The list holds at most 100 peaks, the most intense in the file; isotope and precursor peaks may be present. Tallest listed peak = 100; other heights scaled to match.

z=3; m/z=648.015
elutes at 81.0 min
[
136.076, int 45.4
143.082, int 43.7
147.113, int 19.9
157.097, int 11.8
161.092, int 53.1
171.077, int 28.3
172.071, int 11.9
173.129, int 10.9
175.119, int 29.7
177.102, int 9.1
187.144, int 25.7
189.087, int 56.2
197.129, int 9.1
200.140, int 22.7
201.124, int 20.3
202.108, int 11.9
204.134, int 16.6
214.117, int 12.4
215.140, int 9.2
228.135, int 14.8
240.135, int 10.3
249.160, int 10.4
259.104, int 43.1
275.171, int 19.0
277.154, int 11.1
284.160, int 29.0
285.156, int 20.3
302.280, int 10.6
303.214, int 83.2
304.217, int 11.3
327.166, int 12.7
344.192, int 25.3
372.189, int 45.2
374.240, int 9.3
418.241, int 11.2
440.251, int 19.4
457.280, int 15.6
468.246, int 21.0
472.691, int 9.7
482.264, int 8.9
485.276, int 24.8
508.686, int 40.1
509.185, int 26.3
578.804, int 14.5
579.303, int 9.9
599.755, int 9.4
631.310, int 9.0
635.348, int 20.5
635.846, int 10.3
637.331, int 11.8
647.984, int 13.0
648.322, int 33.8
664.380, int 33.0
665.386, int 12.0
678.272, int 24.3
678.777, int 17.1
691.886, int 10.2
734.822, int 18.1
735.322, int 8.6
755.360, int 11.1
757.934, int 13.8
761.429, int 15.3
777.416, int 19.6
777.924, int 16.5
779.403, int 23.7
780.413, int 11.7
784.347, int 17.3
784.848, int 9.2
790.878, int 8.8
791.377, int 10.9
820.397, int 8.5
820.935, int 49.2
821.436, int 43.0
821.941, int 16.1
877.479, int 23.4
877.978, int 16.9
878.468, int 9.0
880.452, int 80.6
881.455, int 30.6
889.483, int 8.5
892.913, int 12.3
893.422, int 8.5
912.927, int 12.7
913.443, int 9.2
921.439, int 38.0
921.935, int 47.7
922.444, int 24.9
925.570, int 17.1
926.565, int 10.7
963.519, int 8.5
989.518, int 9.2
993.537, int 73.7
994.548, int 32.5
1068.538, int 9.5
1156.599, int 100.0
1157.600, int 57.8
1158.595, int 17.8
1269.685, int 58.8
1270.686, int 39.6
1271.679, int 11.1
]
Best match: STLSGNILYLTDFVDKR
Posterior probability: 0.99
Formula: C87H140N22O28
Theoretical neutral mass: 1941.0207 Da
Backbone bonds with an ion: 13 of 16
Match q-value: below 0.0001
Precursor neutral mass: 1941.023 Da
Residues whose order the peaks leave open: S1-T2, G5-N6, F13-V14
Matched peaks: 136.076 imm. Y | 161.092 a2 | 171.077 b2-H2O | 172.071 internal GN | 173.129 internal LS-CO | 175.119 y1 | 187.144 internal TL-CO | 189.087 b2 | 197.129 internal TL-H2O | 200.140 internal NI-CO | 201.124 internal LS | 215.140 internal TL | 228.135 internal NI | 249.160 internal LY-CO | 259.104 internal SGN | 277.154 internal LY | 284.160 b3-H2O | 285.156 internal GNI | 303.214 y2 | 304.217 y2 iso1 | 372.189 internal LSGN | 418.241 y3 | 578.804 y9²⁺ | 579.303 y9²⁺ iso1 | 635.348 y10²⁺ | 635.846 y10²⁺ iso1 | 664.380 y5 | 665.386 y5 iso1 | 691.886 y11²⁺ | 777.416 y13²⁺ | 777.924 y13²⁺ iso1 | 779.403 y6 | 780.413 y6 iso1 | 820.935 y14²⁺ | 821.436 y14²⁺ iso1 | 821.941 y14²⁺ iso2 | 877.479 y15²⁺ | 877.978 y15²⁺ iso1 | 880.452 y7 | 881.455 y7 iso1 | 993.537 y8 | 994.548 y8 iso1 | 1156.599 y9 | 1157.600 y9 iso1 | 1158.595 y9 iso2 | 1269.685 y10 | 1270.686 y10 iso1 | 1271.679 y10 iso2

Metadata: This sample is of Ectocarpus siliculosus origin. Experimental condition: strain: Ec32; material: histones from isolated nuclei; extract: acid-extracted histones, SDS-PAGE gel band, protease digest. Proteolysis was carried out with trypsin. Fragmentation was carried out by HCD, with Q Exactive HF-X as the instrument.